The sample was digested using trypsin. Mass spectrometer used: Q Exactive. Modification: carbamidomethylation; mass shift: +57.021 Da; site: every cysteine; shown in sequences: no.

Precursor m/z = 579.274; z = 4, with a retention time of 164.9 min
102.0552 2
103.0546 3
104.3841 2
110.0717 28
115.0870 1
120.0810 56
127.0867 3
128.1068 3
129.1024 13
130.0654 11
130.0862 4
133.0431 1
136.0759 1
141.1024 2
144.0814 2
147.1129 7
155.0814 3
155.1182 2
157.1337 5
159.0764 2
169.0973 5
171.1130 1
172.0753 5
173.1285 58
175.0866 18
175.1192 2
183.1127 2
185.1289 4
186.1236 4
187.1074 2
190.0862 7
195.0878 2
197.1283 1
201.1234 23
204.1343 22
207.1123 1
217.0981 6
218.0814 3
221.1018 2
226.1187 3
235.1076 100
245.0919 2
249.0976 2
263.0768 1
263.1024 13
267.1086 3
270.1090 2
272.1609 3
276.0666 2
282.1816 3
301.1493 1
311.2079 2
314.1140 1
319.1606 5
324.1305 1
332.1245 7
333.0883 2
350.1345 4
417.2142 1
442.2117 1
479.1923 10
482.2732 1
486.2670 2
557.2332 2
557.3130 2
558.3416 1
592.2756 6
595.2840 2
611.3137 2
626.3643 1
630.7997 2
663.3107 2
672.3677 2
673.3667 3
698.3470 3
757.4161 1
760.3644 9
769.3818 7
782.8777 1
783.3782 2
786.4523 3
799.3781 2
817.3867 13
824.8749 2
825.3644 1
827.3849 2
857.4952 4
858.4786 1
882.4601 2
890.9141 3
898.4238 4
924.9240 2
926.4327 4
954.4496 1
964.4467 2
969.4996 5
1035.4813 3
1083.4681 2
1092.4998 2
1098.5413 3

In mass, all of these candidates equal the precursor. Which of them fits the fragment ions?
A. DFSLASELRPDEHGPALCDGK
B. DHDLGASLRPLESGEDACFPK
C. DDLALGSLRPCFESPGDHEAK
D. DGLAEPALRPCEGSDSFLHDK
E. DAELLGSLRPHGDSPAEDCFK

DFSLASELRPDEHGPALCDGK, option A. Number of matched b and y ions: 14 for A, 1 for B, 1 for C, 1 for D and 1 for E.

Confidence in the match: 0.99
What each peak is:
* 147.1129 = y1
* 204.1343 = y2
* 319.1606 = y3
* 479.1923 = y4
* 592.2756 = y5
* 663.3107 = y6
* 760.3644 = y7
* 817.3867 = y8
* 954.4496 = y9
* 782.8777 = y14++
* 890.9141 = y16++
* 926.4327 = y17++
* 263.1024 = b2
* 350.1345 = b3
* 129.1024 = y1-H2O
* 130.0862 = y1-NH3
* 186.1236 = y2-H2O
* 187.1074 = y2-NH3
* 301.1493 = y3-H2O
* 799.3781 = y8-H2O
* 245.0919 = b2-H2O
* 332.1245 = b3-H2O
* 235.1076 = a2
* 127.0867 = internal GP-CO
* 141.1024 = internal PA-CO
* 155.0814 = internal GP
* 157.1337 = internal LA-CO
* 159.0764 = internal AS
* 169.0973 = internal PA
* 173.1285 = internal SL-CO
* 183.1127 = internal SL-H2O
* 185.1289 = internal LA
* 195.0878 = internal HG
* 201.1234 = internal SL
* 226.1187 = internal GPA
* 249.0976 = internal EH-H2O
* 267.1086 = internal EH
* 272.1609 = internal SLA
* 276.0666 = internal CD
* 282.1816 = internal PAL
* 324.1305 = internal EHG
* 333.0883 = internal CDG
* 442.2117 = internal PALC
* 482.2732 = internal LRPD
* 486.2670 = internal SELR
* 102.0552 = Imm-E
* 110.0717 = Imm-H
* 120.0810 = Imm-F
* 133.0431 = Imm-C(cam)
* 783.3782 = y14++ iso1